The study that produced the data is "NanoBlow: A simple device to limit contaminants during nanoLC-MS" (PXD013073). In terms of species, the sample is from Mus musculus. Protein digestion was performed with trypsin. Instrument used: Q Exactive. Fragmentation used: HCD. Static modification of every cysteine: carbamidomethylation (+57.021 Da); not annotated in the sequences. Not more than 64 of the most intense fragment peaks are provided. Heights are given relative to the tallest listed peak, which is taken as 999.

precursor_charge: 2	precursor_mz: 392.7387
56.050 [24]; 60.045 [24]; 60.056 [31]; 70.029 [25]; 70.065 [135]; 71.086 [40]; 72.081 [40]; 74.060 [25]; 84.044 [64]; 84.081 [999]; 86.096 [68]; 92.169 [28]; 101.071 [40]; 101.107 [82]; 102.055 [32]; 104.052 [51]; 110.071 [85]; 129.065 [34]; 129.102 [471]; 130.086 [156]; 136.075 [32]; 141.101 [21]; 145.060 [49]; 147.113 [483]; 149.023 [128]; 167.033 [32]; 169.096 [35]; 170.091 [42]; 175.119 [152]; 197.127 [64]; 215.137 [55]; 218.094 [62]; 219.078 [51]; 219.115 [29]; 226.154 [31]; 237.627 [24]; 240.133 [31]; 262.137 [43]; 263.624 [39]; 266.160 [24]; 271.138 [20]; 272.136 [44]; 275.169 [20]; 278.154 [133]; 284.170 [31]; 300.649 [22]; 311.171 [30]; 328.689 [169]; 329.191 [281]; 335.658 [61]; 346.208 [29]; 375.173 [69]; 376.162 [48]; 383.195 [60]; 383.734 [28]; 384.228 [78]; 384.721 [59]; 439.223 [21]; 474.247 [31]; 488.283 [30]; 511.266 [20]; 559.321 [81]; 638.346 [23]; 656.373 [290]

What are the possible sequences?
KPAAAAGAK
Conf.: 0.99

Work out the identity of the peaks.
y1	147.113
y3	275.169
y4	346.208
y6	488.283
y7	559.321
y8	656.373
y8++	328.689
b2	226.154
b7++	284.170
y1-H2O	129.102
y1-NH3	130.086
b8-NH3++	311.171
a1	101.107
prec-H2O++	383.734
prec-NH3++	384.228
internal PAA	240.133
internal AAAG	271.138
immonium P	70.065
immonium K-NH3	84.081

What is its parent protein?
Histone H1.4 (H1-4, P43274), residues 160 to 168; it is shared, with other genes numbering 1.

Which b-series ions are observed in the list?
b2 and b7.

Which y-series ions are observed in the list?
y1, y3, y4, y6, y7 and y8.